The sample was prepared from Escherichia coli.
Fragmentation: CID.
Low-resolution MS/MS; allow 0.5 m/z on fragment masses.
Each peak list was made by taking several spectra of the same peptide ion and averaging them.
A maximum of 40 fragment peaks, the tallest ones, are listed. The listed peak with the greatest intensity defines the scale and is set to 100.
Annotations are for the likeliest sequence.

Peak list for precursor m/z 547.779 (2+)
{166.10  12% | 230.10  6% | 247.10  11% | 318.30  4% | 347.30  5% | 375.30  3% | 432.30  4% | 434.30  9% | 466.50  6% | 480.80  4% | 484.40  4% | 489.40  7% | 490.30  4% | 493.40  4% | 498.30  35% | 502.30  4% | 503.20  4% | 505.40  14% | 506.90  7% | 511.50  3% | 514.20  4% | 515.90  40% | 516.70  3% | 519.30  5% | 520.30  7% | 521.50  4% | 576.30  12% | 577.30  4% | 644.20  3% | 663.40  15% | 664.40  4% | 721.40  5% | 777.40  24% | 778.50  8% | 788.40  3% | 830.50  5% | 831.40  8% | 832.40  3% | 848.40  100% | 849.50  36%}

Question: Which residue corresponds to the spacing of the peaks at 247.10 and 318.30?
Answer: They sit 71.20 apart, and that matches alanine (A) (residue mass 71.04).

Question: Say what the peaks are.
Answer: y3 +SLK = 347.30, y4 +S = 434.30, y5 +A = 505.40, y6 +A = 576.30, y7 +S = 663.40, y8 +N = 777.40, y9 +A = 848.40, y10++ +M(ox) = 498.30, b2 +VM(ox) = 247.10, b3 +A = 318.30, b4 +N = 432.30, b5 +S = 519.30, y9-H2O = 830.50, y9-NH3 = 831.40, b5-NH3 = 502.30, y6 13C = 577.30, y7 13C = 664.40, y8 13C = 778.50, y9-NH3 13C = 832.40, y9 13C = 849.50

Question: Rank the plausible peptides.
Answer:
  VM(ox)ANSAASSLK: 0.99

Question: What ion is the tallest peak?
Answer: The ion y9 gives the peak at m/z 848.40; it corresponds to the last 9 residues (ANSAASSLK), charge 1+.

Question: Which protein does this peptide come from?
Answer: Betaine aldehyde dehydrogenase (betB, P17445), residues 237 to 247.